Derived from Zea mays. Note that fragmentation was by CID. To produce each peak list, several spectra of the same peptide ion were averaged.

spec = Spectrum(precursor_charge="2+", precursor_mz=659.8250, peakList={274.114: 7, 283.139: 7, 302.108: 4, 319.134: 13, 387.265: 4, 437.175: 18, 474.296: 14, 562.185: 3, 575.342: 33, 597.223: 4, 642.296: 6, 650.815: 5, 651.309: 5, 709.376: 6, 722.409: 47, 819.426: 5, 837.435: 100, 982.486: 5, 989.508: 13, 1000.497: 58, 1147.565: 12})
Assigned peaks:
  387.265 y3 +IVR
  474.296 y4 +S
  575.342 y5 +T
  722.409 y6 +F
  837.435 y7 +D
  1000.497 y8 +Y
  1147.565 y9 +F
  319.134 b3 +GNF
  597.223 b5 +YD
  819.426 y7-H2O
  982.486 y8-H2O
  302.108 b3-NH3
  650.815 parent-H2O²⁺
  651.309 parent-NH3²⁺
Proposed peptide: GNFYDFTSIVR
P(correct): 99%
Modified residues: none | Elemental formula: C61H87N15O18 | Calculated mass: 1317.6354 Da | Cleavages seen: 7 of 10